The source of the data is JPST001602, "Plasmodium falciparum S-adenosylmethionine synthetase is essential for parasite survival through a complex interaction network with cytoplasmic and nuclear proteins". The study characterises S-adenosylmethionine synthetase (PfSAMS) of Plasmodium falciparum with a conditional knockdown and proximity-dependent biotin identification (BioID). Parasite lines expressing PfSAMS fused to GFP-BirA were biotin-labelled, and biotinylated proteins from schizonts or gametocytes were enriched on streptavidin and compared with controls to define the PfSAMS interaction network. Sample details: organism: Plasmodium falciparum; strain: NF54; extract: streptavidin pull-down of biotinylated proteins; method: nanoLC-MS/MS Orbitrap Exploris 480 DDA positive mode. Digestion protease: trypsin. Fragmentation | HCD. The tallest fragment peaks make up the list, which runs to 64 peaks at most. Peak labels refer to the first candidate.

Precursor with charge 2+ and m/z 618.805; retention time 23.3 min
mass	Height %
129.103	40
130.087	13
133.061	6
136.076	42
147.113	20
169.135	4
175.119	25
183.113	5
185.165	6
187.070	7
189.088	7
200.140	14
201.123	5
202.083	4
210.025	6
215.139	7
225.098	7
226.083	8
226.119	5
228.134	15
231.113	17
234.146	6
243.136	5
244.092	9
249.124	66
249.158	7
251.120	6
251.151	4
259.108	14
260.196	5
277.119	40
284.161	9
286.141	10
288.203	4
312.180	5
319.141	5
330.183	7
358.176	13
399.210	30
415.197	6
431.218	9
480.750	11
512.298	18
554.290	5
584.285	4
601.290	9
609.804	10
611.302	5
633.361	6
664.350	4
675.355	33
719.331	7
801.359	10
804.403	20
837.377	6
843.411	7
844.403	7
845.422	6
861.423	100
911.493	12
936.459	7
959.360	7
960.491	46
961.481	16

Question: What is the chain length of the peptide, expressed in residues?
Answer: Residue count: 10.

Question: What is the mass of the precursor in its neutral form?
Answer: Using (m/z − 1.00728) × 2, the mass is 1235.595 Da.

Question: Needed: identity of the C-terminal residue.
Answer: Arginine, symbol R.

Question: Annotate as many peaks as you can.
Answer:
m/z 136.076: Imm-Y
m/z 175.119: y1
m/z 183.113: IS-H2O internal
m/z 187.070: GE internal
m/z 201.123: IS internal
m/z 225.098: SH internal
m/z 249.124: a2
m/z 259.108: b2-H2O
m/z 277.119: b2
m/z 286.141: VGE internal
m/z 312.180: y2
m/z 358.176: b3-H2O
m/z 399.210: y3
m/z 415.197: b4-H2O
m/z 431.218: y7²⁺
m/z 480.750: y8²⁺
m/z 512.298: y4
m/z 554.290: y9²⁺
m/z 609.804: precursor-H2O²⁺
m/z 675.355: y5
m/z 804.403: y6
m/z 843.411: y7-H2O
m/z 844.403: y7-NH3
m/z 861.423: y7
m/z 960.491: y8

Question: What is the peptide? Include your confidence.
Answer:
  EFVGEYISHR, 0.99

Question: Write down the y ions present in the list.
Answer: y1, y2, y3, y4, y5, y6, y7, y8 and y9.